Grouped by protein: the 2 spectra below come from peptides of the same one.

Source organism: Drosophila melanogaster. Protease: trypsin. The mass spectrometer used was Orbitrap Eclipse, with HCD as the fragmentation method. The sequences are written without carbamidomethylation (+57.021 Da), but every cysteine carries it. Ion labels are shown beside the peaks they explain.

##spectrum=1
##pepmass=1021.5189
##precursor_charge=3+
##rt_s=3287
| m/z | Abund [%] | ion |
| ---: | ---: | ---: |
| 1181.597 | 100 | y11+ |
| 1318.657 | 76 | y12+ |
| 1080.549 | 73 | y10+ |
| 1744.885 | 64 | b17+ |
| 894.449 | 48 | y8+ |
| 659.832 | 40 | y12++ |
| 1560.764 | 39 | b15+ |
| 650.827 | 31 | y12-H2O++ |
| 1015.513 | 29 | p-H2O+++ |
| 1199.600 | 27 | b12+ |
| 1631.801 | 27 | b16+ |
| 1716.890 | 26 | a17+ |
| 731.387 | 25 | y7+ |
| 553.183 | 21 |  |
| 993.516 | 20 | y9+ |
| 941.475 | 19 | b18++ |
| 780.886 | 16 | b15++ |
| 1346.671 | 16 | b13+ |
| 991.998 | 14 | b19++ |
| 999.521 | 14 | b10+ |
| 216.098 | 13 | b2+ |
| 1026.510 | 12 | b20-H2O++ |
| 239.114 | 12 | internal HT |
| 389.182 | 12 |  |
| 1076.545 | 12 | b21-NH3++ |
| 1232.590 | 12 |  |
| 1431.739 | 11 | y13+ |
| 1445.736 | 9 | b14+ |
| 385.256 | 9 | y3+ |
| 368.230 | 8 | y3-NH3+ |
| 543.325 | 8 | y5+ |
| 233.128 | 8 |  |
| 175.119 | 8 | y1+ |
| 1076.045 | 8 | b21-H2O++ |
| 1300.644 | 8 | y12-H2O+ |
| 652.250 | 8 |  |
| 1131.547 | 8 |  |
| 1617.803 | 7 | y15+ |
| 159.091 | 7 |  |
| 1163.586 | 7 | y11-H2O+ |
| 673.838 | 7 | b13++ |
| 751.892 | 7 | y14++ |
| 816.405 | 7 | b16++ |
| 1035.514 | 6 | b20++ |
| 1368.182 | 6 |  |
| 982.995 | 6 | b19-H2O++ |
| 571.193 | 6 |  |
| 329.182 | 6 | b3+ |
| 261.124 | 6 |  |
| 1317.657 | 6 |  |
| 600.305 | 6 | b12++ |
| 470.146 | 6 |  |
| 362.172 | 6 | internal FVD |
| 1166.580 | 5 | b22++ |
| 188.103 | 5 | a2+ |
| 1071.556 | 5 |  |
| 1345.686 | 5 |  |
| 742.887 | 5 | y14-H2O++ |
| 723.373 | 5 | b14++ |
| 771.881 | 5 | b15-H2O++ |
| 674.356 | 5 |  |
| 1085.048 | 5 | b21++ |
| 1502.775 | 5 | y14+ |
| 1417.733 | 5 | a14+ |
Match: NTLTGLARGDAEFVDAIHTSVYGMGTPIR
Estimated confidence: high, 99%

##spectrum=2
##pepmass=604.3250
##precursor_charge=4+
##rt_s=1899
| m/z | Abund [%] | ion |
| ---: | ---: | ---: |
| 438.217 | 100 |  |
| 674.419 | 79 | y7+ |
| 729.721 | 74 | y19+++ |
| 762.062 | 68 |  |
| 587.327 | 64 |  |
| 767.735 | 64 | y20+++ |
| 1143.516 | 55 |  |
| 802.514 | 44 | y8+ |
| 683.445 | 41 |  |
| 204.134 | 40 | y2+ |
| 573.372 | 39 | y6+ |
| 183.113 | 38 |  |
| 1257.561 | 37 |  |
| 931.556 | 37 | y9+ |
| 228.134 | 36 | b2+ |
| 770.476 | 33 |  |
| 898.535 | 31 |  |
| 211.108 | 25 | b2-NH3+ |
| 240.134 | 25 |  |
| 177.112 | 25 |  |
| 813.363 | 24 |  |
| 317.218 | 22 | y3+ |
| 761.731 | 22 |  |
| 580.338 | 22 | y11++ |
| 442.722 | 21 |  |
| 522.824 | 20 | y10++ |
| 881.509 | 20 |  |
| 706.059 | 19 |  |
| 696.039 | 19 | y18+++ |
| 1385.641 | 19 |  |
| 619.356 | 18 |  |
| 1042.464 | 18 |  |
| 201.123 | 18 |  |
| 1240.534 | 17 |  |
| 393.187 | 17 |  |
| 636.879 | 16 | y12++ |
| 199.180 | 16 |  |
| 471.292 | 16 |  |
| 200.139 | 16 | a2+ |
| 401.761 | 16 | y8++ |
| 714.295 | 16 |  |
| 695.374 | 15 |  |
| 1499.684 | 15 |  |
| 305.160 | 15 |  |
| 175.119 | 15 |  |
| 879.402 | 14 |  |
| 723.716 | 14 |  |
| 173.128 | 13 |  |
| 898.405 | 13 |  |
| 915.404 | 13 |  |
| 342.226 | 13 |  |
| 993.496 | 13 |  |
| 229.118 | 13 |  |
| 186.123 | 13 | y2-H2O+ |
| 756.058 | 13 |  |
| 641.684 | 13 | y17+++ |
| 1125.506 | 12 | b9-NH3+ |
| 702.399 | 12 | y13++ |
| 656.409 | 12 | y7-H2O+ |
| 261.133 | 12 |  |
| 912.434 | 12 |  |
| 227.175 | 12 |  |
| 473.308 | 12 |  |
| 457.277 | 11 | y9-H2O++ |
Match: LNTYERYAMLDIEKTGAKIGK
Estimated confidence: high, 99%

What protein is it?
Vitellogenin-1 (Yp1, P02843).

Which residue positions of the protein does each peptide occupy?
LNTYERYAMLDIEKTGAKIGK (213-233), NTLTGLARGDAEFVDAIHTSVYGMGTPIR (293-321).

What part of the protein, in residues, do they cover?
Sequence coverage is 11% (50 of 439 residues).